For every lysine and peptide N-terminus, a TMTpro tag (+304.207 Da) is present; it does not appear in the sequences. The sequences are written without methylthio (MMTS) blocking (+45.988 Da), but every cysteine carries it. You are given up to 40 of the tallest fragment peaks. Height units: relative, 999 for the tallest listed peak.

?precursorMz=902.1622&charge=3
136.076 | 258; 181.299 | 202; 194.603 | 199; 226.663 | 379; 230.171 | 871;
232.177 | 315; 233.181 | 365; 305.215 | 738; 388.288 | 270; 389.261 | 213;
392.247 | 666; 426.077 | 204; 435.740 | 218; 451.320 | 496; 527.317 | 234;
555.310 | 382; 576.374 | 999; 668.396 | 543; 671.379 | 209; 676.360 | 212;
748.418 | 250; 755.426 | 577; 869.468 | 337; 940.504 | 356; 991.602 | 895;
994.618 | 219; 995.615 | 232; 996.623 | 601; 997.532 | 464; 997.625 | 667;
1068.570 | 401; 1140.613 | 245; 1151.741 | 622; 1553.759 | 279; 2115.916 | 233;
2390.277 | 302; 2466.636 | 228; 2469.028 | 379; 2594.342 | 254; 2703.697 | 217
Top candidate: SYLSGGAGAAGGGGADPGNKK - 0.99
Mods: only the fixed ones | Molecular formula: C98[13C]21H193N27[15N]6O37 | Calculated mass: 2703.4762 Da | Matched intensity: 47% | Backbone bonds with an ion: 10 of 20 | From protein: Transcriptional repressor protein YY1 (YY1, P25490) | Organism: Homo sapiens | Precursor neutral mass: 2703.465 Da
Identified fragments: y5 2+ 576.374, cleaved tag 305.215, b1 392.247, y5 1151.741, b4 755.426, b3 668.396, y1 451.320, b8 997.532, b9 1068.570, b2 555.310, b7 940.504, b6 869.468, b16 1553.759, immonium Y 136.076, a2 527.317

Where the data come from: Sample organism: Homo sapiens. Recorded for this sample: strain: LNCaP; material: nuclear lysate. Protease: trypsin. Fragmentation was carried out by HCD, with Orbitrap Exploris 480 as the instrument.